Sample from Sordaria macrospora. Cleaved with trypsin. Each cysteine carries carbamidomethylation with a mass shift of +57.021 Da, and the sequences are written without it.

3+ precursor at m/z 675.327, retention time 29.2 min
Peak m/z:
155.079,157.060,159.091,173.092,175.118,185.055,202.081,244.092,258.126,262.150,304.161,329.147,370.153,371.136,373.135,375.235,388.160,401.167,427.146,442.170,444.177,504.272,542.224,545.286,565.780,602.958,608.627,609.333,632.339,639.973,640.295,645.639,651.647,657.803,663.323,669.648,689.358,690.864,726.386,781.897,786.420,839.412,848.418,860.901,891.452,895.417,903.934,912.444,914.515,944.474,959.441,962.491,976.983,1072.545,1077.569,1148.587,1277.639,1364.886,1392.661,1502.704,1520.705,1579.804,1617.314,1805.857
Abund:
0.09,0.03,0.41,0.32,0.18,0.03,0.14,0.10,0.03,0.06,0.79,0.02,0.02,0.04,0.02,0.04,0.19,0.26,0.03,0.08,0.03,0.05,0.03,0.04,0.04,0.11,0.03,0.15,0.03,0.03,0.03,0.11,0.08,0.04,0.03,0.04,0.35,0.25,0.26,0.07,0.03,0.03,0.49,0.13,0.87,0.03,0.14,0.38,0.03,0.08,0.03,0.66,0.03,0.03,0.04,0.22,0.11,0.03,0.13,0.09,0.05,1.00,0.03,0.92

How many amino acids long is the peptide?
Length: 17 residues.

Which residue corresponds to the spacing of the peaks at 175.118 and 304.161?
Here the gap is 129.043, a match for glutamate (E) with its residue mass of 129.043.

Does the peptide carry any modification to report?
No, nothing to report.

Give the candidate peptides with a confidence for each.
AEQDEAYKNLSSLRDER (confidence 0.99)

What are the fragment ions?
{"a2": 173.092, "y1": 175.118, "int. QD": 244.092, "y2": 304.161, "b3": 329.147, "int. EQD": 373.135, "b4-NH3": 427.146, "b4": 444.177, "y9++": 545.286, "y10++": 609.333, "y16+++": 651.647, "precursor-NH3+++": 669.648, "y11++": 690.864, "y12++": 726.386, "y13-H2O++": 781.897, "y14-H2O++": 839.412, "y14++": 848.418, "b15++": 860.901, "y15-NH3++": 903.934, "y15++": 912.444, "y16++": 976.983, "y9-NH3": 1072.545, "y15-H2O": 1805.857}